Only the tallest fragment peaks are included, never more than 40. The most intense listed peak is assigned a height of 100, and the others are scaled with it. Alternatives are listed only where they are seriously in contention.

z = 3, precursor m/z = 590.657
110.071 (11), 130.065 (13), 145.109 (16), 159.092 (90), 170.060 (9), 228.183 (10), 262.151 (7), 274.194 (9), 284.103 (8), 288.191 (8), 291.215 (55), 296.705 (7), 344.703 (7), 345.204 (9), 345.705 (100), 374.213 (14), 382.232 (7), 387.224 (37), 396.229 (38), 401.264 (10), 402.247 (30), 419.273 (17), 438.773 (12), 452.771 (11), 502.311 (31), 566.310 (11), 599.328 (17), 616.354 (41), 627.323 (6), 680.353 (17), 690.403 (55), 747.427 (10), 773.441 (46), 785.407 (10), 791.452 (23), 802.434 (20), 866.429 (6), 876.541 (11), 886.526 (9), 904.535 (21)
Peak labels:
291.215 y1
419.273 y2
566.310 y3
680.353 y4
866.429 y5
288.191 b3²⁺
690.403 b4
345.705 b4²⁺
791.452 b5
396.229 b5²⁺
904.535 b6
452.771 b6²⁺
401.264 y2-H2O
402.247 y2-NH3
502.311 y3-CH4SO
616.354 y4-CH4SO
802.434 y5-CH4SO
773.441 b5-H2O
387.224 b5-H2O²⁺
886.526 b6-H2O
876.541 a6
159.092 imm. W
145.109 whole tag
Likeliest peptide: [iTRAQ4plex]-K[iTRAQ4plex]SADTLWNM[Oxidation]QK[iTRAQ4plex] (confidence 0.99)
Modified residues: an iTRAQ 4-plex tag on the N-terminus, an iTRAQ 4-plex tag on K1, oxidation on M9 and an iTRAQ 4-plex tag on K11
Molecular formula: C69[13C]9H128N19[15N]3O22S
Monoisotopic mass: 1768.9507 Da
Intensity explained: 81%
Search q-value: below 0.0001
Source protein: L-lactate dehydrogenase C chain (Ldhc, P00342)
Taxon: Mus musculus
Precursor neutral mass: 1768.949 Da
Order taken from the database: K1-A3

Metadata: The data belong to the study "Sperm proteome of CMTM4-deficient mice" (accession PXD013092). organism=Mus musculus. Digested with trypsin. The peptides were measured on Q Exactive.